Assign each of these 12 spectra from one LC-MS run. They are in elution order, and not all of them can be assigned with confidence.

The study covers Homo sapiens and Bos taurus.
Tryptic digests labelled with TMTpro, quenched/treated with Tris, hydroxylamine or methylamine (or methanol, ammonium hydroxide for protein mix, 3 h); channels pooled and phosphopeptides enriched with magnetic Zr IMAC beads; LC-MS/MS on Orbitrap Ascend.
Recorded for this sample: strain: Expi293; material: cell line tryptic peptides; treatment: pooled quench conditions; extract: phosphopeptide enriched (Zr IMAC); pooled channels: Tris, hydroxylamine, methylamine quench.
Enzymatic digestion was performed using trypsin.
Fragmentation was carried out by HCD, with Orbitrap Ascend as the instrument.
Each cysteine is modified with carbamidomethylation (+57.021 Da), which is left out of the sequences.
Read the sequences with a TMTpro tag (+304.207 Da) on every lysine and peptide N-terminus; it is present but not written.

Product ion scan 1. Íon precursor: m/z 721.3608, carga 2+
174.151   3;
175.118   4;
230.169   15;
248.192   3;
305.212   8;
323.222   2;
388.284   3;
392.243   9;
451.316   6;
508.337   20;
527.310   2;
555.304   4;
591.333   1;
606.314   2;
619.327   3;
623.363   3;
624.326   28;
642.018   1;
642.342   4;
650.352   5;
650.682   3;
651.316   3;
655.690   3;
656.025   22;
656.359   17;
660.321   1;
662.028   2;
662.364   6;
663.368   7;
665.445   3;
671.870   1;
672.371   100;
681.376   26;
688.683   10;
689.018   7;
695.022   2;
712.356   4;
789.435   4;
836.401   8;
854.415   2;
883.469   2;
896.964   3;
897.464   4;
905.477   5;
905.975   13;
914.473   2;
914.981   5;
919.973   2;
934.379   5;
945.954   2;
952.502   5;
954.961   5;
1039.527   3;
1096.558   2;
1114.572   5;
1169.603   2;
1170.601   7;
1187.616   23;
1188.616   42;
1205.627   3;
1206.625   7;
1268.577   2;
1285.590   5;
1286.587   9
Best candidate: SYS(+79.97)PDGK
Confidence in the match: 0.90
Calculated mass: 1440.7147 Da
What each peak is: 305.212 cleaved tag | 392.243 b1 | 451.316 y1 | 508.337 y2 | 527.310 a2 | 555.304 b2 | 623.363 y3 | 624.326 b3-98 | 672.371 prec-98^2 | 712.356 prec-18^2 | 789.435 y5-98 | 836.401 b5-98 | 934.379 b5 | 952.502 y6-98

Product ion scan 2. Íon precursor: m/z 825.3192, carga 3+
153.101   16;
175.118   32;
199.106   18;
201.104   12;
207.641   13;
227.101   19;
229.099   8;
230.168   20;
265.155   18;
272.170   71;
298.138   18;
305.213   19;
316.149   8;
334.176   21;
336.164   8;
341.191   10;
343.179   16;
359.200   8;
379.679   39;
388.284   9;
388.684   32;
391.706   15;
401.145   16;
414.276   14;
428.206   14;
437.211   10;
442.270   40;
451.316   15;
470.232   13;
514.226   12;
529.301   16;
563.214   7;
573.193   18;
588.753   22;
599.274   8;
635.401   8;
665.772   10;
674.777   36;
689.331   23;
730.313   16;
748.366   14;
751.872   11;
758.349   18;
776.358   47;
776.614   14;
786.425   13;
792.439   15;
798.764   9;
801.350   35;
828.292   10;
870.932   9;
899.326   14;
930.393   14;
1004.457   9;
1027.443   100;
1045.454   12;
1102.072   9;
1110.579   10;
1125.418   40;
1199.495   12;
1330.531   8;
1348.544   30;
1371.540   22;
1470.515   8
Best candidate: HSCSPMGDGDPEAMEES(+79.97)PR via the M+1 peak
Confidence in the match: 0.90
Calculated mass: 2471.9718 Da
What each peak is: 175.118 y1 | 199.106 int. PE-28 | 201.104 int. PM-28 | 227.101 int. PE | 229.099 int. PM | 265.155 b2^2 | 272.170 y2 | 298.138 int. PEA | 305.213 cleaved tag | 336.164 b3-18^2 | 341.191 y3-98 | 379.679 b4-18^2 | 388.684 b4^2 | 401.145 int. PMGD | 414.276 a1 | 428.206 b5-18^2 | 437.211 b5^2 | 442.270 b1 | 470.232 y4-98 | 514.226 y9-98^2 | 529.301 b2 | 563.214 y9^2 | 573.193 int. PMGDGD | 588.753 b8^2 | 599.274 y5-98 | 665.772 b10-18^2 | 674.777 b10^2 | 689.331 b3 | 730.313 y6-98 | 748.366 a4 | 758.349 b4-18 | 776.358 b4 | 801.350 y7-98 | 828.292 y6 | 899.326 y7 | 930.393 y8-98 | 1004.457 b6 | 1027.443 y9-98 | 1125.418 y9 | 1199.495 y11-98 | 1330.531 b10-18 | 1348.544 b10 | 1371.540 y13-98

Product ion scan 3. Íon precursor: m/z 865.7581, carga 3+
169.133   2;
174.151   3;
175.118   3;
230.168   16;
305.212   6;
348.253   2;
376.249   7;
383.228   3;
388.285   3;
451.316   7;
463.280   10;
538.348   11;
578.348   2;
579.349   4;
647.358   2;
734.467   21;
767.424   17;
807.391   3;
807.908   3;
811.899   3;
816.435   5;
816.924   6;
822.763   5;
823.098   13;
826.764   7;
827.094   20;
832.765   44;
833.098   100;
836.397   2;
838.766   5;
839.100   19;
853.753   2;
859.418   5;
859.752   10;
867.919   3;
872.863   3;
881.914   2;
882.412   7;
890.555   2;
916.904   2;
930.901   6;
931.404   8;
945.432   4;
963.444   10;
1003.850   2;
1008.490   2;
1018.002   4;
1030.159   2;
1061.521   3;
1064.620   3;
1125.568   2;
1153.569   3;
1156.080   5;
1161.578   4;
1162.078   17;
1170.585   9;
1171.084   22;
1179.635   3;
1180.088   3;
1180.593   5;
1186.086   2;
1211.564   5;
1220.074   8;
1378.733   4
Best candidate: not identified

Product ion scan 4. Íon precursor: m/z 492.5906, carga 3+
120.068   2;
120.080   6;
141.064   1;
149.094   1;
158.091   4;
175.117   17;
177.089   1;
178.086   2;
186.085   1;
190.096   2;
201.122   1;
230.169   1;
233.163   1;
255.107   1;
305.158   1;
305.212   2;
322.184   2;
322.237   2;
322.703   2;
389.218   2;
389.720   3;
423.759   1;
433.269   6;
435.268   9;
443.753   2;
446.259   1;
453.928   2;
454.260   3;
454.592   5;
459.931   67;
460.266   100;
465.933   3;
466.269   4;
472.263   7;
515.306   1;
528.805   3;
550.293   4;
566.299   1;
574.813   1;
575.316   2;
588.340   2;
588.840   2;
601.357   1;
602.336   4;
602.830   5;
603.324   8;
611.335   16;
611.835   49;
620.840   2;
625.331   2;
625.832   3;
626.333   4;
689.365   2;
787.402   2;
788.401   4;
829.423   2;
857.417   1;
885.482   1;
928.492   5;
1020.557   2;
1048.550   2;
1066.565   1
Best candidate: QVS(+79.97)ARDLFR
Confidence in the match: 0.95
Calculated mass: 1474.7618 Da; Source protein: Epiplakin (EPPK1, P58107); Protein positions: 1527-1535
What each peak is: 120.080 immonium F | 158.091 y1-17 | 175.117 y1 | 305.158 y2-17 | 305.212 cleaved tag | 322.184 y2 | 389.218 y6^2 | 433.269 b1 | 435.268 y3 | 459.931 prec-98^3 | 460.266 prec-98^3 M+1 | 472.263 b6-98^2 | 515.306 b2-17 | 528.805 b7-98^2 | 550.293 y4 | 601.357 b3-98 | 602.336 b8-98^2 | 689.365 y5-17

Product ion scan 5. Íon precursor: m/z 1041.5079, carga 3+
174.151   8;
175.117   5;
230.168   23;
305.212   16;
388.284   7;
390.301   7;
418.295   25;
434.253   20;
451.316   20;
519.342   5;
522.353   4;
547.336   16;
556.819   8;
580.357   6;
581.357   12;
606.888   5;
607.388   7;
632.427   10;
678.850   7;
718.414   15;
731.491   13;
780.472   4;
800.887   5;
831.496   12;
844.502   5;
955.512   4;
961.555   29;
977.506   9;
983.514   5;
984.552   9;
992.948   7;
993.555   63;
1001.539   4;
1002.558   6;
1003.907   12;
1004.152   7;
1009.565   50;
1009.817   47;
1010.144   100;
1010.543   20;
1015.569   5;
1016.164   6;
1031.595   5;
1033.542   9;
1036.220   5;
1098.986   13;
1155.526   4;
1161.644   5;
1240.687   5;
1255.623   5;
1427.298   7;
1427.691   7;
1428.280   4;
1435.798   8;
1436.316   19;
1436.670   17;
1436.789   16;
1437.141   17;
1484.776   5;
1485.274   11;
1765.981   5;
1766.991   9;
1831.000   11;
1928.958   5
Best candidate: unidentified

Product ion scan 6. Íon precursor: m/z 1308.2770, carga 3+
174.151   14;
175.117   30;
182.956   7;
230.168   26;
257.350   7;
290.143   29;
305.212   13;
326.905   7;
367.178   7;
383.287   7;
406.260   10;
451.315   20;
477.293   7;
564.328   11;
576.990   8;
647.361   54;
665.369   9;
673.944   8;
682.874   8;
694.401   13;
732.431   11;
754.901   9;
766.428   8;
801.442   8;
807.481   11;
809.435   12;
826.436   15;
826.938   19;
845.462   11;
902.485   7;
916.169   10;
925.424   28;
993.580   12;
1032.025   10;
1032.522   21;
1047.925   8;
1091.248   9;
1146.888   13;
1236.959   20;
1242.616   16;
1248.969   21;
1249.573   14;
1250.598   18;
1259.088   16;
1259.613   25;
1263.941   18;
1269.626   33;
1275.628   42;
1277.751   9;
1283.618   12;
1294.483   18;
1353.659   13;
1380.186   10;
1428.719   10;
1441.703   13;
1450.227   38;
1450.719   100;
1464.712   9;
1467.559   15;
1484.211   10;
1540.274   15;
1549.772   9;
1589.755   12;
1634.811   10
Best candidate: no reliable match

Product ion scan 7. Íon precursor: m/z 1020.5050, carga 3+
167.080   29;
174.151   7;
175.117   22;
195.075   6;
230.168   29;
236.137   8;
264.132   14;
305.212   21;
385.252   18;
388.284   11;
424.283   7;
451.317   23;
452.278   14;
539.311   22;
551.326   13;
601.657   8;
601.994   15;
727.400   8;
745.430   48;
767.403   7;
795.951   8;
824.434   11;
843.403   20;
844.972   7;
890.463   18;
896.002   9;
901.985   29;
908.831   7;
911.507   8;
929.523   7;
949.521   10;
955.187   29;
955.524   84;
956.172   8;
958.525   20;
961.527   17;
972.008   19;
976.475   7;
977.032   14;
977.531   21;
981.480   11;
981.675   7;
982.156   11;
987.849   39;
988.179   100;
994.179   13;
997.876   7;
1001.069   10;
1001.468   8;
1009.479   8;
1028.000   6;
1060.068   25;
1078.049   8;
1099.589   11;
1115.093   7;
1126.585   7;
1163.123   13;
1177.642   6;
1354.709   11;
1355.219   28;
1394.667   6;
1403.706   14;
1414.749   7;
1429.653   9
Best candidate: FSPPPVGGQGKEYPS(+79.97)PPPS(+79.97)PLR
Confidence in the match: 0.90
Calculated mass: 3058.5216 Da; Source protein: Protein TANC2 (TANC2, Q9HCD6); Protein positions: 1516-1537
What each peak is: 175.117 y1 | 305.212 cleaved tag | 385.252 y3 | 424.283 a1 | 452.278 b1 | 539.311 b2 | 551.326 y5-98 | 745.430 y7-98 | 843.403 y7 | 929.523 b6 | 977.032 b13^2 | 977.531 b13^2 M+1 | 987.849 prec-98^3 | 988.179 prec-98^3 M+1 | 1009.479 y9-98 | 1060.068 b15-98^2

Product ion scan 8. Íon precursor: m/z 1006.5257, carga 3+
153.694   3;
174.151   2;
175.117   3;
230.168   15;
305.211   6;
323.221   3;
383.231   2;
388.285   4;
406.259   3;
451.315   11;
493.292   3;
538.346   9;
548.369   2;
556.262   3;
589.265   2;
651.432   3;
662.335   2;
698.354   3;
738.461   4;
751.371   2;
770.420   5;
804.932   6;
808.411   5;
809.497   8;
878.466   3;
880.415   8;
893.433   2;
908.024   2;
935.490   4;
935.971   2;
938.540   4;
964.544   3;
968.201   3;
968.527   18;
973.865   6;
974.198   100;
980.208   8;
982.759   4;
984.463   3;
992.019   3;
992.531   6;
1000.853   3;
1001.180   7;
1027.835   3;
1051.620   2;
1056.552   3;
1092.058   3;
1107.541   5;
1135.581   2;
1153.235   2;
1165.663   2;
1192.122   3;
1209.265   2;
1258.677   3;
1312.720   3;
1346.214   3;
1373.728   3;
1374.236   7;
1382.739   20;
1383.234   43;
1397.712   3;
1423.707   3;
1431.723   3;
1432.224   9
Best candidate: not identified

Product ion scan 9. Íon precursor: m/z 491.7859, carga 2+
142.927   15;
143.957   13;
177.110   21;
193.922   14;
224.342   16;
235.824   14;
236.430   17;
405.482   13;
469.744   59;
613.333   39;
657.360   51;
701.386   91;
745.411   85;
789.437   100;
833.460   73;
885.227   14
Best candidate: unidentified

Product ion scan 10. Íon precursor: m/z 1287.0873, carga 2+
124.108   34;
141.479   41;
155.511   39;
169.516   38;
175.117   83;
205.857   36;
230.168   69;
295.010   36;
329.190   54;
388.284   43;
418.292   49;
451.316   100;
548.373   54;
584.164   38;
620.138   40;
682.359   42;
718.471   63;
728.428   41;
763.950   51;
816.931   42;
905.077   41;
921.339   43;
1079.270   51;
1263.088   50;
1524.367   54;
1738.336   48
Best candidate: none found

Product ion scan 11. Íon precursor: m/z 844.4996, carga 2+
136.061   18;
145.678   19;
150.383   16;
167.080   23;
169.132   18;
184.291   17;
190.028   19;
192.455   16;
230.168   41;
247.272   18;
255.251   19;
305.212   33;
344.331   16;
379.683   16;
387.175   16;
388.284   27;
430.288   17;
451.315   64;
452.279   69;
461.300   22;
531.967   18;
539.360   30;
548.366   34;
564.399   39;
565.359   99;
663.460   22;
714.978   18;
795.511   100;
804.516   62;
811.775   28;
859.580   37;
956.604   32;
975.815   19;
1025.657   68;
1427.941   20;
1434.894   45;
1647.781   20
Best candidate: FLPS(+79.97)PVVIK
Confidence in the match: 0.90
Calculated mass: 1686.9971 Da
What each peak is: 305.212 cleaved tag | 430.288 y5^2 | 451.315 y1 | 452.279 b1 | 564.399 y2 | 565.359 b2 | 663.460 y3 | 795.511 prec-98^2 | 859.580 y5 | 1025.657 y7-98

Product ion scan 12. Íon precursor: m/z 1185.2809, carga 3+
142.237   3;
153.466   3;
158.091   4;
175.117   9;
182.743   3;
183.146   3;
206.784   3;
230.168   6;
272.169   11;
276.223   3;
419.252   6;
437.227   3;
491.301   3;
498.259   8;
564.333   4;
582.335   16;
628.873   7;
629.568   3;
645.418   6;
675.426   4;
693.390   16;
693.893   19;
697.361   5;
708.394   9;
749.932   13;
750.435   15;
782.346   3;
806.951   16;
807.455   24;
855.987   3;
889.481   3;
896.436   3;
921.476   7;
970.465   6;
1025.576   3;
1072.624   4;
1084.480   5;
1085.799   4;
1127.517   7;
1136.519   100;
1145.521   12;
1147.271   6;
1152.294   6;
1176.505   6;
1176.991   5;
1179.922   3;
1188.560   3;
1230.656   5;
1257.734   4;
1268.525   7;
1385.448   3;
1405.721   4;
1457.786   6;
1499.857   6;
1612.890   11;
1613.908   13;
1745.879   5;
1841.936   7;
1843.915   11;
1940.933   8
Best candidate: no confident match